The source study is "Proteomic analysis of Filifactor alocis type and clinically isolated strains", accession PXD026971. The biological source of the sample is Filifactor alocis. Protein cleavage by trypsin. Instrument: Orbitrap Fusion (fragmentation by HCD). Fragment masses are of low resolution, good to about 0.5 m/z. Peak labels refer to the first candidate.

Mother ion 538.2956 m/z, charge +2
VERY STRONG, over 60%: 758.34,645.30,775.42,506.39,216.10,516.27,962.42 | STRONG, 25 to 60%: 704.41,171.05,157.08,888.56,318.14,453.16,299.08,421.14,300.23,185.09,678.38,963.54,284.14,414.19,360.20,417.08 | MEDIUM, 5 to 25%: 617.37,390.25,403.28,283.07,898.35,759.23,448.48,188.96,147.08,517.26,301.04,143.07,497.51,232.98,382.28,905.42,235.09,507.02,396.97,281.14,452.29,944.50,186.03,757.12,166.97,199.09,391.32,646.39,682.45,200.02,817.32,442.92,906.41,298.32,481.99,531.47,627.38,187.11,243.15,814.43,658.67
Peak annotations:
| m/z | ion |
|---|---|
| 147.08 | y1 +K |
| 360.20 | y3 +NV |
| 516.27 | y5 +GV |
| 645.30 | y6 +E |
| 758.34 | y7 +L |
| 905.42 | y8 +M[Oxidation] |
| 453.16 | y8^2 |
| 962.42 | y9 +G |
| 171.05 | b2 +LG |
| 318.14 | b3 +M[Oxidation] |
| 617.37 | b6 +LEG |
| 143.07 | a2 |
| 403.28 | a4 |
| 517.26 | y5 isotope |
| 646.39 | y6 isotope |
| 759.23 | y7 isotope |
| 906.41 | y8 isotope |
| 963.54 | y9 isotope |
Candidate sequences:
  LGM[Oxidation]LEGVNVK	0.99
Mods: oxidation on M3; Molecular formula: C46H82N12O15S; Calculated mass: 1074.5743 Da; Error: +2.2 ppm; Cleavages seen: 8 of 9; From protein: Iron-only hydrogenase system regulator (HMPREF0389_01135, D6GSP8); Location: 67-76; Species: Filifactor alocis